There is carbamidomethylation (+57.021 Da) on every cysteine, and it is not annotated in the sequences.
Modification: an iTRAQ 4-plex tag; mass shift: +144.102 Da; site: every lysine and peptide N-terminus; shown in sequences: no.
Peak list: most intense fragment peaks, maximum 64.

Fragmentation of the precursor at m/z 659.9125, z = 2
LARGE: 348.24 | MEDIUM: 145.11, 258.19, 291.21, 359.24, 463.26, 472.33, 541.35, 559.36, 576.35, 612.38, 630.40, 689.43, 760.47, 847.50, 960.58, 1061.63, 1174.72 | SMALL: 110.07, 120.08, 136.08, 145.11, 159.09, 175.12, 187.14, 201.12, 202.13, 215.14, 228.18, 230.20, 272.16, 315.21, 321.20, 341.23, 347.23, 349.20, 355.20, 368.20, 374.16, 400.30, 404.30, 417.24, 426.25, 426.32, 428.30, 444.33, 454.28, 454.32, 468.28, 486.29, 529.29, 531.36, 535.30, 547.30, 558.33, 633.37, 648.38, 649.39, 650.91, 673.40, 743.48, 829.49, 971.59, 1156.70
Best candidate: LTLSALLDGK, 50%; or LTLSALIDGK, 50%
Precursor neutral mass: 1317.810 Da
Identified fragments under the best match: {"intact tag": 145.11, "int(TL-CO)": 187.14, "int(LS)": 201.12, "int(TL)": 215.14, "a1+": 230.20, "b1+": 258.19, "int(LSA)": 272.16, "y1+": 291.21, "b2-H2O+": 341.23, "y2+": 348.24, "b2+": 359.24, "a3+": 444.33, "b3-H2O+": 454.32, "y3+": 463.26, "b3+": 472.33, "a4+": 531.36, "b4-H2O+": 541.35, "y4-H2O+": 558.33, "b4+": 559.36, "y4+": 576.35, "b5-H2O+": 612.38, "b5+": 630.40, "precursor-H2O++": 650.91, "y5+": 689.43, "b6+": 743.48, "y6+": 760.47, "y7-H2O+": 829.49, "y7+": 847.50, "y8+": 960.58, "b8+": 971.59, "y9+": 1061.63}

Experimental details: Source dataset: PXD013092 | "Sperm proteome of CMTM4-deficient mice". Biological source: Mus musculus. Sample details: material: sperm; itraq mix: Cmtm4 knockout and wild type. Protein cleavage by trypsin. For these measurements the instrument was Q Exactive.